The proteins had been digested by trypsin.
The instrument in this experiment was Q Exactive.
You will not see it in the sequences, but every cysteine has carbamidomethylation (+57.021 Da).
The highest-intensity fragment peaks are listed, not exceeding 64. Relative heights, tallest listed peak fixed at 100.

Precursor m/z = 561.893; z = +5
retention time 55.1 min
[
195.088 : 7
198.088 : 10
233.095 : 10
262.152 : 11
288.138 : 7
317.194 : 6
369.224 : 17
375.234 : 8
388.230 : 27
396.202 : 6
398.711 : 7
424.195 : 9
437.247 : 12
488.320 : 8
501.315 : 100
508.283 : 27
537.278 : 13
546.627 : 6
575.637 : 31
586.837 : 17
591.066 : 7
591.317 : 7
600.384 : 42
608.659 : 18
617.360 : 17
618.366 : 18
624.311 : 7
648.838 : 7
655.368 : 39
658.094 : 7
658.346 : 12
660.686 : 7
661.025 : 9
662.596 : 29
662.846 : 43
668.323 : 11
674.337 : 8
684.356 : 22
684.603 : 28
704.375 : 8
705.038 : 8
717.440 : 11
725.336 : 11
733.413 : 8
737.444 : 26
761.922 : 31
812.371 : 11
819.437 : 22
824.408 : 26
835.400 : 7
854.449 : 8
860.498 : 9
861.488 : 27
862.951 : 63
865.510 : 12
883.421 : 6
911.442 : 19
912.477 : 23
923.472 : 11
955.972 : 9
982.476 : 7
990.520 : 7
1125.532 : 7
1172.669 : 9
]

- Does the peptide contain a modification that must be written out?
  No modification to report.

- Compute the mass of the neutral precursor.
  Multiplying (m/z − 1.00728) by 5 gives a neutral mass of 2804.429 Da.

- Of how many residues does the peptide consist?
  Residue count: 29.

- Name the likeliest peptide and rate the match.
  ASGGTAHLMGVVSDGGVHGHIQHVIAAAR [secure]

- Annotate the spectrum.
  - 501.32: y5
- 862.95: y17++
- 600.38: y6
- 655.37: y12++
- 575.64: y17+++
- 761.92: y15++
- 388.23: y4
- 508.28: y15+++
- 737.44: y7
- 912.48: y18++
- 819.44: y16++
- 608.66: y18+++
- 586.84: y11++
- 369.22: y7++
- 865.51: y8
- 437.25: y12+++
- 198.09: b3-H2O
- 661.03: y20+++ isotope
- 1172.67: y11
- 733.41: y14++
- 704.38: y21+++
- 854.45: y17-NH3++
- 288.14: internal-MGV
- 660.69: y20+++
- 982.48: b11
- 195.09: internal-HG
- 990.52: y20++
- 317.19: y3
- 546.63: y16+++
- 883.42: b10

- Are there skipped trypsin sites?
  No.

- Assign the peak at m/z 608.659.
  m/z 608.659 is y18+++: the last 18 residues (VSDGGVHGHIQHVIAAAR), charge 3+.

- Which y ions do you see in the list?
  y3, y4, y5, y6, y7, y8, y11, y12, y14, y15, y16, y17, y18, y20 and y21.